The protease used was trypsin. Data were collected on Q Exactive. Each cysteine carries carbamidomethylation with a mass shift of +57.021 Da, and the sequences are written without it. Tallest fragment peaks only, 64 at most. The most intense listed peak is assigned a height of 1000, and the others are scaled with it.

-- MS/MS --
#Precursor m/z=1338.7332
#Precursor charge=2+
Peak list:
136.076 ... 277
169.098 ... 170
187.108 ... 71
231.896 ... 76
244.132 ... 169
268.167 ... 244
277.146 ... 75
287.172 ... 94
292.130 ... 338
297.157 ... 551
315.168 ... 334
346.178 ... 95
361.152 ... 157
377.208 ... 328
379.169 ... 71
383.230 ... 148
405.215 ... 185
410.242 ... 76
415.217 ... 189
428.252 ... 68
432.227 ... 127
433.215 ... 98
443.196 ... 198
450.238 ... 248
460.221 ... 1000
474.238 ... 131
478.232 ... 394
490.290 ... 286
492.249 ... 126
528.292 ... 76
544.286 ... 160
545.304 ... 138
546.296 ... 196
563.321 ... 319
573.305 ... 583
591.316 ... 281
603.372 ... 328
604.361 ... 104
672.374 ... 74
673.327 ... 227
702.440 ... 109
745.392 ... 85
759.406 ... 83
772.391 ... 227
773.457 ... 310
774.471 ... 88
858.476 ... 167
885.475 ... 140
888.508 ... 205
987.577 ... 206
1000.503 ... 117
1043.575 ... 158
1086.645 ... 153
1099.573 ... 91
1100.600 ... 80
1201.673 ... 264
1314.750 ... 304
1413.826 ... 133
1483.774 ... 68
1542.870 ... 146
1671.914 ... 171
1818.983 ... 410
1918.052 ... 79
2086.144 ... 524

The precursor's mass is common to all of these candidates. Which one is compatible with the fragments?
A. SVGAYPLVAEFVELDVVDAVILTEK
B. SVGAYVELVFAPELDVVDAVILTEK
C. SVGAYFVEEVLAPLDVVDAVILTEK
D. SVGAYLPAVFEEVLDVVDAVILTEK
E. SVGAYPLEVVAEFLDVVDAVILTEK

Answer: D
The b and y ion matches total 16 for A, 13 for B, 13 for C, 23 for D and 13 for E.

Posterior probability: 0.99
Explained peaks: Y immonium at 136.076; b2-H2O at 169.098; b2 at 187.108; b3 at 244.132; internal PAV at 268.167; a4 at 287.172; internal GAY at 292.130; b4-H2O at 297.157; b4 at 315.168; y3 at 377.208; internal GAYL at 405.215; a5 at 450.238; b5-H2O at 460.221; b5 at 478.232; y4 at 490.290; a6 at 563.321; b6-H2O at 573.305; b6 at 591.316; y5 at 603.372; internal PAVFEE at 673.327; y6 at 702.440; b8 at 759.406; b9 at 858.476; y8 at 888.508; y9 at 987.577; y19++ at 1043.575; y10 at 1086.645; y11 at 1201.673; y12 at 1314.750; y13 at 1413.826; y14 at 1542.870; y15 at 1671.914; y16 at 1818.983; y17 at 1918.052; y19 at 2086.144